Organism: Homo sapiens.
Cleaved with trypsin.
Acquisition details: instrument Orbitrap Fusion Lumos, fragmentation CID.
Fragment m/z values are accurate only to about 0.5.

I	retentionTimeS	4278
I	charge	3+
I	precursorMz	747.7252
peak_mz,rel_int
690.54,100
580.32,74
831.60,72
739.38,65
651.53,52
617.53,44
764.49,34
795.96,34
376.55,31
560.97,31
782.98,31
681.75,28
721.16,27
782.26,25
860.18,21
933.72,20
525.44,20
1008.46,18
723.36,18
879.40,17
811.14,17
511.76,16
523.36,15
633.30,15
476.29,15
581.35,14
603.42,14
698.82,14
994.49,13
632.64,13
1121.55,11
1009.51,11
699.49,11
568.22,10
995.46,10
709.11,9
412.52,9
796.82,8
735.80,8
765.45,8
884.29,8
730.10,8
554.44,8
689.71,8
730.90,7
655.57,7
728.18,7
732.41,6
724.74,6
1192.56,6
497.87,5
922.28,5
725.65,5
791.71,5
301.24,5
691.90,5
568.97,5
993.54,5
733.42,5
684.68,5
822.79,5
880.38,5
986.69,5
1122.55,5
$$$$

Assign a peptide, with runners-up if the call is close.
(+229.16)-APRES(+79.97)AQAIEDLAGFK(+229.16) - 0.99

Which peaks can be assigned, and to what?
{"y2": 523.36, "y3": 580.32, "y4": 651.53, "y5": 764.49, "y6": 879.40, "y7": 1008.46, "y8": 1121.55, "y9": 1192.56, "b1": 301.24, "b3": 554.44, "b7^2": 525.44, "b8^2": 560.97, "b9^2": 617.53, "b10^2": 681.75, "b11^2": 739.38, "b12^2": 795.96, "b13^2": 831.60, "b14^2": 860.18, "b15^2": 933.72, "b6-H3PO4^2": 412.52, "b7-H3PO4^2": 476.29, "b8-H3PO4^2": 511.76, "b9-H3PO4^2": 568.22, "b11-H3PO4^2": 690.54, "b14-H3PO4^2": 811.14, "y1 or b5-H3PO4^2": 376.55, "y4-H2O or b10-H3PO4^2": 633.30, "y3 M+1": 581.35, "y5 M+1": 765.45, "y6 M+1": 880.38, "y7 M+1": 1009.51, "y8 M+1": 1122.55}

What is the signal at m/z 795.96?
m/z 795.96 is assigned as b12^2, that is, the first 12 residues (APRESAQAIEDL), charge 2+.

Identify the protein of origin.
Proliferation marker protein Ki-67 (MKI67, P46013), residues 2789 to 2804.